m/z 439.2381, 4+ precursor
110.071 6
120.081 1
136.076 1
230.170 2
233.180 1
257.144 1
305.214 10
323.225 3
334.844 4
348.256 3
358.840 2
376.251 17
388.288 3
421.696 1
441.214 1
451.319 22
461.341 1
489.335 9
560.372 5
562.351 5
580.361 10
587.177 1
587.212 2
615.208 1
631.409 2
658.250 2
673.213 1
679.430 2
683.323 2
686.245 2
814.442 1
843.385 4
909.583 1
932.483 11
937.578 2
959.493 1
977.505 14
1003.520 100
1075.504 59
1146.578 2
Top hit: (+304.21)-ALAAAGYDVEK(+304.21) plus a calcium ion in place of two protons (+37.947 Da), site not determined (probable)
Observed mass: 1752.923 Da
Fragment assignments: 451.319 = y1+, 580.361 = y2+, 679.430 = y3+, 376.251 = b1+, 489.335 = b2+, 560.372 = b3+, 631.409 = b4+, 1075.504 = b8+, 562.351 = y2-H2O+, 348.256 = a1+, 461.341 = a2+, 136.076 = Imm-Y, 305.214 = cleaved tag

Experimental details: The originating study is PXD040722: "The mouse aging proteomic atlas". Sample from Mus musculus. Experimental condition: strain: C57BL/6J; genotype: wild type; mixed in run: ages 6, 15, 24 and 30 months. Digested with trypsin. Tandem mass spectra were obtained on Orbitrap Fusion Lumos.